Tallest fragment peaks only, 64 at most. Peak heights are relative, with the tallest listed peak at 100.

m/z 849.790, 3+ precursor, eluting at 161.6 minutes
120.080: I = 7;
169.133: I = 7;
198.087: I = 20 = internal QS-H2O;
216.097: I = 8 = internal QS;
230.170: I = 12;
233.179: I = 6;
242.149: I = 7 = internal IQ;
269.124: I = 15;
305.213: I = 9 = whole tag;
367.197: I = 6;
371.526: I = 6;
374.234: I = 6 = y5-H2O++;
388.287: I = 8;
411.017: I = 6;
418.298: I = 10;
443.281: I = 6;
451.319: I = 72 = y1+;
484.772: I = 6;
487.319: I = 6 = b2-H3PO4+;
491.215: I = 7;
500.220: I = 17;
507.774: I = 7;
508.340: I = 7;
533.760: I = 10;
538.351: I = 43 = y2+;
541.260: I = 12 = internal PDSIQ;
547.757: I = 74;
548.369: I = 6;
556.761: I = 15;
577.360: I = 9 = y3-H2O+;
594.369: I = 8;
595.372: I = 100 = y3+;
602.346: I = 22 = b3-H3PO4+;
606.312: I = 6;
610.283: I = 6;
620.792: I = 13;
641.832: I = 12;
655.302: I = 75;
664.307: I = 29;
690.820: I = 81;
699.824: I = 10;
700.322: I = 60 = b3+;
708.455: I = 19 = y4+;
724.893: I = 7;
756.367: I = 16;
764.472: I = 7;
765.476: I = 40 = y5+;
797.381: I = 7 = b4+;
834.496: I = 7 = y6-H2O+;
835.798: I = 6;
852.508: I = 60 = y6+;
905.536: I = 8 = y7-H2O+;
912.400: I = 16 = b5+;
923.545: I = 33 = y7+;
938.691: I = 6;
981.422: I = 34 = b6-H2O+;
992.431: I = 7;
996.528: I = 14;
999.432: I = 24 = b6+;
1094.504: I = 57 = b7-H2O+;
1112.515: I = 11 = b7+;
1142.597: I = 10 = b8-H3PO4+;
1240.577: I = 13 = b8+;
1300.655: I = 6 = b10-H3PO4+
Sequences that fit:
  [TMTpro]-S[Phospho]IDPDSIQSALLASGLGSK[TMTpro] | 0.98
PTMs: a TMTpro tag on the N-terminus, phosphorylation on S1 and a TMTpro tag on K19; Theoretical neutral mass: 2546.3490 Da; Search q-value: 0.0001; Measured neutral mass: 2546.348 Da; Order taken from the database: S1-D3, S9-L12

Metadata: Phosphoproteomics runs (pSer/pThr/pTyr) of TMT-labelled multiplexed samples, acquired in several TMT batches, each fractionated before LC-MS. Sample conditions: fraction: 1. Proteins were subjected to digestion with trypsin. Fragmentation mode: HCD.